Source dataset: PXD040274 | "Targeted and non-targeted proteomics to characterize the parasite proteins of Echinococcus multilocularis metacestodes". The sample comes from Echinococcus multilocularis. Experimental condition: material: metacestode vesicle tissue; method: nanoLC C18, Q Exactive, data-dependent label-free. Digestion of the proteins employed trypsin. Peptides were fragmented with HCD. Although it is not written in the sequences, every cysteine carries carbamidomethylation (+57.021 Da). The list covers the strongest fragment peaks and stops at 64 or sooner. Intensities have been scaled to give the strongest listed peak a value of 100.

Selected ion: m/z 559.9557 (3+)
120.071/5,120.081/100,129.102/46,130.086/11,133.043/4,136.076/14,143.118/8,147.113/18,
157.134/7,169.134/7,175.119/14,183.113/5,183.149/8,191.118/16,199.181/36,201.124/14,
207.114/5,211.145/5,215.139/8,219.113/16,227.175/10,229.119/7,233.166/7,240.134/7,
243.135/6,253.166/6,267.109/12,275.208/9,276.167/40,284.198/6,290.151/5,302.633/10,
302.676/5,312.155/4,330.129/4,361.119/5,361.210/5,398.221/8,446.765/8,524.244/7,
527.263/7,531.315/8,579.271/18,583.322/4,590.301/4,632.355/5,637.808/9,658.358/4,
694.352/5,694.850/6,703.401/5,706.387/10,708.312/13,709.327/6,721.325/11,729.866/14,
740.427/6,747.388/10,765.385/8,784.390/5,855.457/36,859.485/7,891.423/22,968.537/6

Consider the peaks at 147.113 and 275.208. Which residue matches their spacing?
The residue matching the gap of 128.095 is lysine (K), residue mass 128.095.

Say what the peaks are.
  147.113 y1 +K
  275.208 y2 +K
  632.355 y5 +DLE
  747.388 y6 +D
  398.221 b3 +FIH
  527.263 b4 +E
  784.390 b7 +ISG
  637.808 b11²⁺
  129.102 y1-H2O
  130.086 y1-NH3
  233.166 a2
  120.081 Imm-F

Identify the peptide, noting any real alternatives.
FIHEISGFDDLEKK
ID confidence: high